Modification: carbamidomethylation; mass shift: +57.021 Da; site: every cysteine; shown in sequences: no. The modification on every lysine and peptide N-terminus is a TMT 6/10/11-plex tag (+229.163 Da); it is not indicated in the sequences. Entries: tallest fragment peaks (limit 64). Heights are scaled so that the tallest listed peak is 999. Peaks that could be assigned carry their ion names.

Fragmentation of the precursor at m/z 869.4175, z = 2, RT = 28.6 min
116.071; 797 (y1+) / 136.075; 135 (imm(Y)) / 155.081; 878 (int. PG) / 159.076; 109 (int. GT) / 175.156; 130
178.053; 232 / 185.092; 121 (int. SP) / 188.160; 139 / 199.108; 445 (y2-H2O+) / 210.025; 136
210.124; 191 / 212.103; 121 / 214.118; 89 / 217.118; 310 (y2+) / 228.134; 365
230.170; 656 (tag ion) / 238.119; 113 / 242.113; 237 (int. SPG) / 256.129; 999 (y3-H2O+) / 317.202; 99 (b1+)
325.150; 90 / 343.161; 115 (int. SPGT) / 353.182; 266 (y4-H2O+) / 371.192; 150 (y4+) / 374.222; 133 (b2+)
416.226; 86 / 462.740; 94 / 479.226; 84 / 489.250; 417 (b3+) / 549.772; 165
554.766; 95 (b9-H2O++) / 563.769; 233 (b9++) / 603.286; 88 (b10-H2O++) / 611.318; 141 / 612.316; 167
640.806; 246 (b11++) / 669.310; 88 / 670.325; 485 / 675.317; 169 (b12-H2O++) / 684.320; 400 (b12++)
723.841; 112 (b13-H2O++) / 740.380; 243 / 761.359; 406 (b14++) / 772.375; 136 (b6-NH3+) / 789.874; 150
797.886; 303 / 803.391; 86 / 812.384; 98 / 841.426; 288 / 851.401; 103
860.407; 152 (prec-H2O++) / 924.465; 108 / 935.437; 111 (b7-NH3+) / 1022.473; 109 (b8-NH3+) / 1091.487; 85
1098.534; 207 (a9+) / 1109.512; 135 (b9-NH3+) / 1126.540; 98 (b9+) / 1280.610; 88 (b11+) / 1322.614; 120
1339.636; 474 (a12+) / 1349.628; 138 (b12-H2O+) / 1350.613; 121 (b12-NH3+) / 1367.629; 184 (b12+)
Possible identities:
- SGDRSGYSSPGSPGTP [secure]
Mods: only the fixed ones | Formula: C69[13C]4H113N20[15N]O28 | Calculated monoisotopic mass: 1736.8168 Da | Bonds covered: 8 of 15 | Source protein: Microtubule-associated protein tau (MAPT, P10636) | Residues: 508-523 | Observed mass: 1736.820 Da | Specificity: one end was not made by the enzyme | Residues the ladder does not order: R4-S9, P10-G11, P13-G14

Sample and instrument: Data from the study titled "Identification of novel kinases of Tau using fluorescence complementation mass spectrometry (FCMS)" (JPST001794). Sample: Homo sapiens. Proteins were cut into peptides with trypsin.